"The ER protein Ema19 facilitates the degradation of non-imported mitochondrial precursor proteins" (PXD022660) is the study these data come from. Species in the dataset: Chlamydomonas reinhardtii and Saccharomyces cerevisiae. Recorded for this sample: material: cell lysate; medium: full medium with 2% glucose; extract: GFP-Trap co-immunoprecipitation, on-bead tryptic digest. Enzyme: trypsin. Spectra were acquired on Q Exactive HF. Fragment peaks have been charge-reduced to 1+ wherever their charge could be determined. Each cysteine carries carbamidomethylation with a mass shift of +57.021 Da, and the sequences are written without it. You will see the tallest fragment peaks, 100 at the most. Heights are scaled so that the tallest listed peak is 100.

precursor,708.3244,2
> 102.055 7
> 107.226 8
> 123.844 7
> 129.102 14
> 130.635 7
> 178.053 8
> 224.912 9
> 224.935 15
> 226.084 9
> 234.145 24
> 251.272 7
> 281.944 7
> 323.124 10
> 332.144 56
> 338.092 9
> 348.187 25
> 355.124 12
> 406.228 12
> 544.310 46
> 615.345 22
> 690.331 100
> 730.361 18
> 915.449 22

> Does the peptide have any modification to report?
No reportable modification.

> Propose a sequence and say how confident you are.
{"QNEENADAPVNSK": "99%"}

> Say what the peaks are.
234.15 [y2], 348.19 [y3], 544.31 [y5], 615.35 [y6], 730.36 [y7], 915.45 [y9], 129.10 [y1-H2O], 226.08 [b2-NH3], 355.12 [b3-NH3], 102.06 [imm(E)]

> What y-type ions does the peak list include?
y2, y3, y5, y6, y7 and y9.

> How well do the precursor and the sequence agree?
Taking 708.3235 as the calculated m/z, the error equals +1.3 ppm.

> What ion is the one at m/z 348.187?
m/z 348.187 is labelled y3, which refers to the last 3 residues (NSK), charge 1+.

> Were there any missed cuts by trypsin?
None present.